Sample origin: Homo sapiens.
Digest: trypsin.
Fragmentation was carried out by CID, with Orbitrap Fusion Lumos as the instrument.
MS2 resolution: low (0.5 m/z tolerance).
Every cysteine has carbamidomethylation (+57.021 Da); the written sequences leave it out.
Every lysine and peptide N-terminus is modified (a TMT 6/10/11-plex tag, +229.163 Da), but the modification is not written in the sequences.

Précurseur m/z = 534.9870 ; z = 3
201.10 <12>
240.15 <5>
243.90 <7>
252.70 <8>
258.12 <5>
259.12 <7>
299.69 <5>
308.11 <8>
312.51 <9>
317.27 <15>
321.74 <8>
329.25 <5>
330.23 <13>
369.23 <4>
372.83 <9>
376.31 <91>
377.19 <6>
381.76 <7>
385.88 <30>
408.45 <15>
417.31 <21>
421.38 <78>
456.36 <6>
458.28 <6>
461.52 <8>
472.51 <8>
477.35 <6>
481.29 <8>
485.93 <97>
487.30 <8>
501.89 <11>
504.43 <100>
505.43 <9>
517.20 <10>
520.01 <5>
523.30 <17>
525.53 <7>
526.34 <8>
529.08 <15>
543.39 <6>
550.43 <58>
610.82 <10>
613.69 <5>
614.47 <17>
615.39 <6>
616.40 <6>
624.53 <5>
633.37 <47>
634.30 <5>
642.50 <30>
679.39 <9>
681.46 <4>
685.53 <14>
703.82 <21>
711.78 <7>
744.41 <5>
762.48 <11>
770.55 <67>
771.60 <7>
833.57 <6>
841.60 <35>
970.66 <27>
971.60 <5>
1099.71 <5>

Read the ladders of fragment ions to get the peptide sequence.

The precursor at m/z 534.9870, charge 3+, has a neutral mass of 1601.939 Da.

The y series is read from the C-terminus and starts from water plus a proton (19.018):
y1 376.31: +357.29 = K(+229.16)
y2 504.43: +128.12 = Q
y3 633.37: +128.94 = E
y4 762.48: +129.11 = E
y5 833.57: +71.09 = A
Subtract the last y ion from the whole peptide (MH+): 769.38 = a gap that this step does not resolve

b ladder, starting at 1.007 for a proton, read from the N-terminus:
b2 456.36: +455.35 = a gap that could be E + P, or L/I + L/I, after taking off the terminal +229.16
b3 543.39: +87.03 = S
b4 642.50: +99.11 = V
b5 770.55: +128.05 = Q
b6 841.60: +71.05 = A
b7 970.66: +129.06 = E
b8 1099.71: +129.05 = E
MH+ - H2O - last b ion: 485.23 = a gap that could be K(+229.16) + Q

Reading, N- to C-terminus: <455.35>SVQAEEQK (unresolved stretches are given as masses).

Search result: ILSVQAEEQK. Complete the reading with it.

[TMT6plex]-IL weighs 455.331, for the gap of 455.35.
Calculated mass 1601.939 Da; observed 1601.939 Da.

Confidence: 99%
Peak identities:
y2(2+): 252.70
y3(2+): 317.27
y1: 376.31
y1 isotope: 377.19
y4(2+): 381.76
b5(2+): 385.88
y5-H2O(2+): 408.45
y5(2+): 417.31
b6(2+): 421.38
b2: 456.36
y6(2+): 481.29
b7(2+): 485.93
y2-NH3: 487.30
y2: 504.43
y2 isotope: 505.43
parent-H2O(3+): 529.08
b3: 543.39
b8(2+): 550.43
b9(2+) or a4: 614.47
y3-NH3: 616.40
b4-H2O: 624.53
y3: 633.37
y3 isotope: 634.30
b4: 642.50
y4-H2O: 744.41
y4: 762.48
b5: 770.55
b5 isotope: 771.60
y5: 833.57
b6: 841.60
b7: 970.66
b7 isotope: 971.60
b8: 1099.71